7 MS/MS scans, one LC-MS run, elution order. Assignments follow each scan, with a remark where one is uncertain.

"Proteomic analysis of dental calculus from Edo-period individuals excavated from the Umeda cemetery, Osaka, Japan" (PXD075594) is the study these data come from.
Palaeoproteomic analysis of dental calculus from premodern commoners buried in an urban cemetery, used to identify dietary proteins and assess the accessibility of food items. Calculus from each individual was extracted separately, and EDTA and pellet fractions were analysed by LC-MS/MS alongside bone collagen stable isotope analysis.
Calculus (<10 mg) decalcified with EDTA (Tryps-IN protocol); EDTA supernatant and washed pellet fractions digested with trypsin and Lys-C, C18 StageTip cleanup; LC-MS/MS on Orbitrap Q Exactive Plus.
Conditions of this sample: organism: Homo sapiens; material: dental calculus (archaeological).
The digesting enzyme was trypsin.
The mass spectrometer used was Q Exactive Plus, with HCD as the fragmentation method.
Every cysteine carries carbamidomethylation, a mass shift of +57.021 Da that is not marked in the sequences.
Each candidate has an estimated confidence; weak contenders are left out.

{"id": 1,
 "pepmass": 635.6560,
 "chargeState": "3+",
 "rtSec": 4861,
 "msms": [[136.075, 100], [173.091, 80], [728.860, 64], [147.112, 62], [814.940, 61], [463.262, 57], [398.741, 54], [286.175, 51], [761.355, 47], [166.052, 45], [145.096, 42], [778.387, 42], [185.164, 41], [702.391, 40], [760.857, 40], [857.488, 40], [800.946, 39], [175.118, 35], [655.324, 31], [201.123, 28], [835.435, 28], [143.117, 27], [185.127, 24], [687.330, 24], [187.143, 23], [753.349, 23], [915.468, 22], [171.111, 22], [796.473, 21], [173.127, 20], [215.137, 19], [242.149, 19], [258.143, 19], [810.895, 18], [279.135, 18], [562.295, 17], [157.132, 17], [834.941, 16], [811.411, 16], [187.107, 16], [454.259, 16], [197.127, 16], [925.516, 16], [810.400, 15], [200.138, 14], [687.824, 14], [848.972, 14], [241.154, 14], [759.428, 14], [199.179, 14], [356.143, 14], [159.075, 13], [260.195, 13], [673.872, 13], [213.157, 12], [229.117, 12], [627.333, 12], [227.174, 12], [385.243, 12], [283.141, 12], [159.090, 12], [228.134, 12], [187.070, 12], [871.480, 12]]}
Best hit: TALVFGQ[+0.9840]M[+15.9949]DEPPGTRLR - 0.85
Monoisotopic mass: 1903.9462 Da | Precursor mass error: -0.0 ppm | Order not fixed by the main ion series: T1-A2, G6-D9, P11-L16
Ion assignments:
a_2	145.096
b_2	173.091
y_1	175.118
b_3	286.175
b_4	385.243
y_7²⁺	398.741
y_8-H2O²⁺	454.259
y_8²⁺	463.262
y_12-CH4SO²⁺	655.324
y_12²⁺	687.330
y_13-CH4SO²⁺	728.860
y_13²⁺	760.857
y_13²⁺ 13C	761.355
y_7	796.473
y_14²⁺	810.400
y_14²⁺ 13C	810.895
y_8	925.516

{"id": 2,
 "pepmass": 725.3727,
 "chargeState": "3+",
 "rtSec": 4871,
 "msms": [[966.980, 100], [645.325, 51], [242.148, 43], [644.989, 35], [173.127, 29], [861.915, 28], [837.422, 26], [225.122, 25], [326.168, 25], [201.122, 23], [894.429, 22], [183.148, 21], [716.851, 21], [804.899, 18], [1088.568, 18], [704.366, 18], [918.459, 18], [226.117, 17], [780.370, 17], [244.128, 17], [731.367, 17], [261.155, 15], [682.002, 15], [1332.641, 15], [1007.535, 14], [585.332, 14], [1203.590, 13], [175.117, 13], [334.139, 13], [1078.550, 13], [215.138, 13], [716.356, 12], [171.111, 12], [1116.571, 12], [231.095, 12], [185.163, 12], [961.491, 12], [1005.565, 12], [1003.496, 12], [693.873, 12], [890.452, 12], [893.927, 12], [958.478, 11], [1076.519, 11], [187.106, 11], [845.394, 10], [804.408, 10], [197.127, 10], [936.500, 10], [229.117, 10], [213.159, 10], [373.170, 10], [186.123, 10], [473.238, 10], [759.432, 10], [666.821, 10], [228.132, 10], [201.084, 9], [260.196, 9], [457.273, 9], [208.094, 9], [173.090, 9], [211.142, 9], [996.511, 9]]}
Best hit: LQPLDFKEN[+0.9840]AEQ[+0.9840]SRAAINK - 0.98
Monoisotopic mass: 2173.1015 Da | Precursor mass error: -2.4 ppm | Order not fixed by the main ion series: L1-Q2, F6-K7, A10-Q12, S13-I17, N18-K19
Ion assignments:
b_2-NH3	225.122
b_2	242.148
y_2-NH3	244.128
y_2	261.155
int PLD	326.168
int KEN[+0.9840]	373.170
int PLDF	473.238
y_17³⁺	644.989
y_17³⁺ 13C	645.325
y_12²⁺	666.821
y_7	759.432
y_14²⁺	804.408
y_15²⁺	861.915
y_16²⁺	918.459
y_17-NH3²⁺	958.478
y_17²⁺	966.980
y_10	1088.568
y_11	1203.590
y_12	1332.641

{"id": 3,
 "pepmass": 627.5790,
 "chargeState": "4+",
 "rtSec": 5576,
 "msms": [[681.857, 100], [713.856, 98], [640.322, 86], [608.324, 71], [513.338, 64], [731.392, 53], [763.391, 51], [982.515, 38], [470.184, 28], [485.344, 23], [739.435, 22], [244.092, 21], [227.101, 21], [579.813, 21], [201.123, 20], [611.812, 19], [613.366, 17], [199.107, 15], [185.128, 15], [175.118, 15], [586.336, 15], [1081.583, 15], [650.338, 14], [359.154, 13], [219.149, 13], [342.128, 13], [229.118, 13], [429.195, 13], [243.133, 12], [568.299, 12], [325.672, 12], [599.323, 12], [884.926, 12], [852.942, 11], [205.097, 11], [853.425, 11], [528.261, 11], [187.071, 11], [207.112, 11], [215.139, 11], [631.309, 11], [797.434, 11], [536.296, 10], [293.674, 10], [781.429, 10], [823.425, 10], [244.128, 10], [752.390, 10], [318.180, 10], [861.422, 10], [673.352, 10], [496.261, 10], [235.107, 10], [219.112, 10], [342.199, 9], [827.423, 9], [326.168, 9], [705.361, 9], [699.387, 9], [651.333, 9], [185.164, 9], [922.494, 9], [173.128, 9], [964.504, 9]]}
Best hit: KITGLPEN[+0.9840]QVFGSGTVLDTARM[+15.9949]R - 0.75; KITGLPENQ[+0.9840]VFGSGTVLDTARM[+15.9949]R - 0.15
The site of the modification is ambiguous.
Ion assignments, assuming the first:
y_1	175.118
y_5-CH4SO²⁺	293.674
y_5²⁺	325.672
int PEN[+0.9840]	342.128
int PEN[+0.9840]Q	470.184
a_5	485.344
b_5	513.338
y_10-CH4SO²⁺	536.296
y_10²⁺	568.299
y_11-CH4SO²⁺	579.813
y_5-CH4SO	586.336
y_12-CH4SO²⁺	608.324
y_11²⁺	611.812
y_12²⁺	640.322
y_5	650.338
y_13-CH4SO²⁺	681.857
y_13²⁺	713.856
y_14-CH4SO²⁺	731.392
b_7	739.435
y_14²⁺	763.391
y_15²⁺	827.423
y_7-NH3	861.422
y_16²⁺	884.926
b_9-H2O	964.504
b_9	982.515
b_10	1081.583

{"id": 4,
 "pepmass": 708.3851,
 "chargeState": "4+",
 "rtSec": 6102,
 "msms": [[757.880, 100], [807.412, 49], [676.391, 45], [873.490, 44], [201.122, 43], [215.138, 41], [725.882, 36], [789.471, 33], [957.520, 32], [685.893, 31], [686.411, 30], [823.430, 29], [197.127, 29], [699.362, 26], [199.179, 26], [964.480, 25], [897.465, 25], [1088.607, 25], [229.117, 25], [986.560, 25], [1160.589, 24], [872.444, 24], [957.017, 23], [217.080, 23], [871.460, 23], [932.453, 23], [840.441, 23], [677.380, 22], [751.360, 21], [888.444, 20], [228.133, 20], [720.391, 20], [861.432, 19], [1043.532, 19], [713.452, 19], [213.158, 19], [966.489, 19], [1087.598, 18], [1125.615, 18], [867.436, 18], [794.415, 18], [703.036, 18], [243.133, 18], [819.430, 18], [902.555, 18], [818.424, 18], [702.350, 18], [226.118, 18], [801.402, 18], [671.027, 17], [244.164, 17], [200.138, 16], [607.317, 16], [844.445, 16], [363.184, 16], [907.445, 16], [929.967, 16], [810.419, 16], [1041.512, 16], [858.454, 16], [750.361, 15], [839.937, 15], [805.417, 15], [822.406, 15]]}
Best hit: IARVEELTRM[+15.9949]PSDVQDALITVLSEK selected as M+1 - 0.85
Monoisotopic mass: 2828.4954 Da | Order not fixed by the main ion series: I1-D13, D16-A17, T20-L22, S23-K25
Ion assignments:
y_3	363.184
y_6	676.391
b_13²⁺	757.880
y_7	789.471
b_14²⁺	807.412
b_15²⁺	871.460
y_16-H2O²⁺	872.444
y_8	902.555
b_17²⁺	964.480
y_10	1088.607

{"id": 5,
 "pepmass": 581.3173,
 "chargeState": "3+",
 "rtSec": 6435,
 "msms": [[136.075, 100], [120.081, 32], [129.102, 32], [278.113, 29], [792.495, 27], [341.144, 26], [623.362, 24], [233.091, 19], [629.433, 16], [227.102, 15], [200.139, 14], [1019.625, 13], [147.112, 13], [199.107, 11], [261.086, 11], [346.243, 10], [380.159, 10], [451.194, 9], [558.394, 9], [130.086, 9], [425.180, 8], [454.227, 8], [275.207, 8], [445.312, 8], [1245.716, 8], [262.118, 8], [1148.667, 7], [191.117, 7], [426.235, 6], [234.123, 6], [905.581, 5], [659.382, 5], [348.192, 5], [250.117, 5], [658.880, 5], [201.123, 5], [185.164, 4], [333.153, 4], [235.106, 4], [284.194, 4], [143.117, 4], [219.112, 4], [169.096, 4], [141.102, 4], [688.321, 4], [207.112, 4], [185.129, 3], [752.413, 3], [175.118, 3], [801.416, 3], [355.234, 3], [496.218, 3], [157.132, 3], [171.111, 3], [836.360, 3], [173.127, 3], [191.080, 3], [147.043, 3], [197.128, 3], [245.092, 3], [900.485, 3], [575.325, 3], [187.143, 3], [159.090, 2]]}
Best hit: YNFAPENIYALVAKK selected as M+1 - 0.99
Monoisotopic mass: 1739.9247 Da | Order not fixed by the main ion series: Y1-N2
Ion assignments:
imm(F)	120.081
y_1-H2O	129.102
y_1-NH3	130.086
imm(Y)	136.075
int AP-CO	141.102
int VA-CO	143.117
y_1	147.112
int AL-CO	157.132
int AP	169.096
int VA	171.111
int AL	185.129
int FA-CO	191.117
int PE-CO	199.107
int AK	200.139
int YA-CO	207.112
int FA	219.112
int PE	227.102
int NF-CO	234.123
int YA	235.106
a_2	250.117
b_2-NH3	261.086
int NF	262.118
y_2	275.207
b_2	278.113
int ALV	284.194
int NFA	333.153
int PEN	341.144
y_3	346.243
int IYA	348.192
int ALVA	355.234
b_3	425.180
y_4	445.312
int PENI	454.227
b_4	496.218
y_5	558.394
y_11²⁺	623.362
y_6	629.433
y_12²⁺	658.880
y_12²⁺ 13C	659.382
y_7	792.495
b_7	836.360
y_8	905.581
y_9	1019.625
y_10	1148.667
y_11	1245.716

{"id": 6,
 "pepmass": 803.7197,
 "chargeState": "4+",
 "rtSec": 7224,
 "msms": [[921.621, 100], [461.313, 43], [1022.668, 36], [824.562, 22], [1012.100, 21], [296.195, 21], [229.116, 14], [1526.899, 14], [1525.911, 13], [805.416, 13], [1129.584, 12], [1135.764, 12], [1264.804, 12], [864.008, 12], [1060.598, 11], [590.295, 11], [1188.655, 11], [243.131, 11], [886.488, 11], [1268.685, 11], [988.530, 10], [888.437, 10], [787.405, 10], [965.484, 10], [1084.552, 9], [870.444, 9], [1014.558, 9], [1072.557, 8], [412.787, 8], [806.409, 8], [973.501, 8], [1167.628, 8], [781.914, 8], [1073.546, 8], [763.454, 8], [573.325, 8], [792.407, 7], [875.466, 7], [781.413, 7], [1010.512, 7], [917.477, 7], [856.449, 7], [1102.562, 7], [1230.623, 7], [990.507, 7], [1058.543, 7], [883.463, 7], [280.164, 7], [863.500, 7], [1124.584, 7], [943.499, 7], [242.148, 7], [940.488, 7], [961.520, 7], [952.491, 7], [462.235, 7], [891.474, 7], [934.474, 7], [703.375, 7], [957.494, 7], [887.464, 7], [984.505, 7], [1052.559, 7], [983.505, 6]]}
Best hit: VTLATLKM[+15.9949]SVQPTVSLGGFEITPPVVLRLK selected as M+1 - 0.90
Monoisotopic mass: 3209.8461 Da | Order not fixed by the main ion series: V1-S9, P12-V14, S15-L16, G17-F19, P24-K30
Ion assignments:
int EI	243.131
b_3-H2O	296.195
y_7²⁺	412.787
y_8²⁺	461.313
int KM[+15.9949]SV	462.235
y_14²⁺	763.454
y_7	824.562
y_16²⁺	863.500
y_16²⁺ 13C	864.008
b_18-H2O²⁺	891.474
y_8	921.621
b_9	961.520
y_19²⁺	1012.100
y_9	1022.668
b_10	1060.598
y_10	1135.764
b_11	1188.655
y_11	1264.804
b_12-NH3	1268.685
y_14	1525.911

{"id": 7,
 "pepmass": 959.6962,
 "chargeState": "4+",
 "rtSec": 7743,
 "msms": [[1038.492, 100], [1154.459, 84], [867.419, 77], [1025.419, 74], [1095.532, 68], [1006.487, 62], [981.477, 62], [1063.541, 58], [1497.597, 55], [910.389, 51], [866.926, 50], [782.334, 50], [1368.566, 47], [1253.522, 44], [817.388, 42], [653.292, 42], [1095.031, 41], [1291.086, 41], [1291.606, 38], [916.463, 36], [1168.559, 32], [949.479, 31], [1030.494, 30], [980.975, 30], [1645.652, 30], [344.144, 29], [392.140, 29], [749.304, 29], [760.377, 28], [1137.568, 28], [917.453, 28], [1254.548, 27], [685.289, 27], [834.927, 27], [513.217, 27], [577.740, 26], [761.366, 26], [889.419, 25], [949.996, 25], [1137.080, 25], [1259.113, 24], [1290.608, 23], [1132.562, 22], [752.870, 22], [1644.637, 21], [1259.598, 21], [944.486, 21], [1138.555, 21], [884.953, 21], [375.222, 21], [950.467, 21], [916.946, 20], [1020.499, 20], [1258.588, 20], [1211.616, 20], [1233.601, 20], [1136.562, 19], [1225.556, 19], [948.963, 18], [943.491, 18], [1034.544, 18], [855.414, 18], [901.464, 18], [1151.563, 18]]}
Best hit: FREGYEQDEVDEFLDEVVEAM[+15.9949]RQLEAENADLK selected as M+3 - 0.99
Monoisotopic mass: 3831.7421 Da | Order not fixed by the main ion series: F1-Y5, A20-L24, A26-A29, D30-K32
Ion assignments:
int DEV	344.144
y_3	375.222
int DEF	392.140
b_8²⁺	513.217
b_9²⁺	577.740
b_5	653.292
b_12²⁺	749.304
y_13²⁺	752.870
y_7	760.377
b_6	782.334
y_14²⁺	817.388
y_15-CH4SO²⁺	834.927
y_15²⁺	866.926
y_8	889.419
b_7	910.389
y_16²⁺	916.463
y_17²⁺	980.975
y_17²⁺ 13C	981.477
y_18-CH4SO²⁺	1006.487
b_8	1025.419
y_18²⁺	1038.492
y_19²⁺	1095.031
y_19²⁺ 13C	1095.532
y_20-CH4SO²⁺	1136.562
b_9	1154.459
y_20²⁺	1168.559
b_10	1253.522
y_22²⁺	1290.608
b_11	1368.566
b_12	1497.597
b_13	1644.637
b_13 13C	1645.652